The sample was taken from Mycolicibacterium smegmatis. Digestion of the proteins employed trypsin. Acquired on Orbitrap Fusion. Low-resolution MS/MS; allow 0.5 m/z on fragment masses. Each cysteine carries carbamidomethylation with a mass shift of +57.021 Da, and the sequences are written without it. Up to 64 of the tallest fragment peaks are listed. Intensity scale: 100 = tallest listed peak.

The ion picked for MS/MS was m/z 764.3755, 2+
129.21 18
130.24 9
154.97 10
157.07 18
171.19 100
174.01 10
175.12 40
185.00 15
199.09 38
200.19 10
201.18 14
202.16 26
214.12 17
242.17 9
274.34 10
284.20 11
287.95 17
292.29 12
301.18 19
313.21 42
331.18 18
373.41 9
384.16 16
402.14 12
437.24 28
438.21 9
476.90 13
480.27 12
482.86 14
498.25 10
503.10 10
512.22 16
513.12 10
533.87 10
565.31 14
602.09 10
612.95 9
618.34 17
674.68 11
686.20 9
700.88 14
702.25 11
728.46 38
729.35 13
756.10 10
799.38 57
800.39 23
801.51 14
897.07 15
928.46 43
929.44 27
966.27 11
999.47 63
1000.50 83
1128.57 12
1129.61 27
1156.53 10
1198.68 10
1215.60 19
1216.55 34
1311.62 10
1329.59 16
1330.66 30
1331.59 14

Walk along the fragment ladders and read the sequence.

Precursor at m/z 764.3755 and 2+, hence neutral mass 1526.736 Da.

y series | from C-terminus | start H2O + H+ (19.018):
y1 175.12: +156.10 = R
y3 437.24: +262.12 = tentatively D + F, or D + M(+15.99), or M + M, or V + Y, order unknown
y4 565.31: +128.07 = K/Q
y5 728.46: +163.15 = Y
y6 799.38: +70.92 = A
y7 928.46: +129.08 = E
y8 999.47: +71.01 = A
y9 1128.57: +129.10 = E
y10 1215.60: +87.03 = S
y11 1329.59: +113.99 = N
Intact peptide (MH+) less the final y ion: 198.15 = tentatively P + T, or V + V, order unknown

b ladder, starting at 1.007 for a proton, read from the N-terminus:
b2 199.09: +198.08 = tentatively P + T, or V + V, order unknown
b3 313.21: +114.12 = N

From these steps alone: <198.08>NSEAEAY(K/Q)<262.12>R.

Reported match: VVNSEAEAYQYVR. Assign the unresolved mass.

198.08 = VV (calculated 198.137)
262.12 = YV (calculated 262.132)
Its calculated mass is 1526.737 Da, and the precursor gives 1526.736.

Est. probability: 0.99
Fragment assignments: 157.07 is y1-H2O, 171.19 is a2, 175.12 is y1, 199.09 is b2, 313.21 is b3, 437.24 is y3, 438.21 is y3 isotope, 512.22 is b5-NH3, 565.31 is y4, 728.46 is y5, 799.38 is y6, 928.46 is y7, 929.44 is y7 isotope, 999.47 is y8, 1128.57 is y9, 1215.60 is y10, 1311.62 is y11-H2O, 1329.59 is y11